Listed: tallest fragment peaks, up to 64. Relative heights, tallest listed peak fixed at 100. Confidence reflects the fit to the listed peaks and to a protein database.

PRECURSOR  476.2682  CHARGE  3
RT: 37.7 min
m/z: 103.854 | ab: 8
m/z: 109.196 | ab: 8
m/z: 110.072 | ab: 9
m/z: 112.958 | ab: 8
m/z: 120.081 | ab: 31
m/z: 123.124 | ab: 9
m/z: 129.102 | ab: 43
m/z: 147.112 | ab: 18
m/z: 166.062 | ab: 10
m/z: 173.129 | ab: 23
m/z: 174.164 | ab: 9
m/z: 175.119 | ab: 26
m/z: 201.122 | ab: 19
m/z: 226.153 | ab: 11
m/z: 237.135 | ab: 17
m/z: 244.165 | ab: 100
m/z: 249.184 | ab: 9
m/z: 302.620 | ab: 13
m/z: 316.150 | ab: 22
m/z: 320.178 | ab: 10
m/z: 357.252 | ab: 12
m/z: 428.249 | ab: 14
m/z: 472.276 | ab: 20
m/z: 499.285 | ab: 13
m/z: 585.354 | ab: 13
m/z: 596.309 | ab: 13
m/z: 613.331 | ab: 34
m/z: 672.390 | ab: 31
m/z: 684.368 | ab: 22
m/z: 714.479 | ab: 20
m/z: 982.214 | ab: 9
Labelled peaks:
- y_1 +K, 147.112
- y_2 +P, 244.165
- y_3 +I, 357.252
- y_4 +D, 472.276
- y_5 +L, 585.354
- y_6 +S, 672.390
- b_4, 428.249
- b_5 +A, 499.285
- b_6 +N, 613.331
- b_7 +A, 684.368
- y_1-H2O, 129.102
- y_2-H2O, 226.153
- b_6-NH3, 596.309
- SL-CO internal, 173.129
- SL internal, 201.122
- SLD internal, 316.150
Interpretation: KLDAANAASLDIPK, probability 0.99
Elemental formula: C62H107N17O21
Calculated mass: 1425.7827 Da
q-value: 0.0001
Source protein: Transaldolase (ASPBRDRAFT_175619, A0A1L9ULK4)
Location: 263-276
Observed mass: 1425.783 Da

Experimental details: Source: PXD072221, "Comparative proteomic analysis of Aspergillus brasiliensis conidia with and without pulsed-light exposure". The biological source of the sample is Aspergillus brasiliensis CBS 101740. Experimental condition: strain: CBS 101740; material: conidia; treatment: pulsed light; dose: 1.24 J/cm2. Proteins were cut into peptides with trypsin. MS used: Q Exactive HF.